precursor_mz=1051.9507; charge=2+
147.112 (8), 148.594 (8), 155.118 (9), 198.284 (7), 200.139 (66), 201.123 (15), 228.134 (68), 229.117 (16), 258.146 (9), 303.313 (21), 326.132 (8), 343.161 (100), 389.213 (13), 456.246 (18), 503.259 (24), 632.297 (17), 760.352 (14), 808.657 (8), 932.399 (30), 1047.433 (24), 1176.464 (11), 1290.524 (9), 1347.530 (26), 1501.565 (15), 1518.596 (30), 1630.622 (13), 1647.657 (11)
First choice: NIDIEGNGNEDGDQENNQK
How sure: 0.99
Mods: none
Chemical formula: C81H127N27O39
Theoretical neutral mass: 2101.8784 Da
Share of listed intensity explained: 91%
Backbone bonds with an ion: 14 of 18
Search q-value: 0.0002
Neutral mass: 2101.887 Da
Stretches of unproven order: N1-I2, G6-N7, G12-D13, N17-Q18
Peak assignments: 147.112 (y1), 200.139 (a2), 201.123 (int ID-CO), 228.134 (b2), 229.117 (int ID), 258.146 (y2-NH3), 326.132 (b3-NH3), 343.161 (b3), 389.213 (y3), 456.246 (b4), 503.259 (y4), 632.297 (y5), 760.352 (y6), 932.399 (y8), 1047.433 (y9), 1176.464 (y10), 1290.524 (y11), 1347.530 (y12), 1501.565 (y14-NH3), 1518.596 (y14), 1630.622 (y15-NH3), 1647.657 (y15)

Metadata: The protein sample was treated with trypsin for digestion. Fragmentation used: HCD.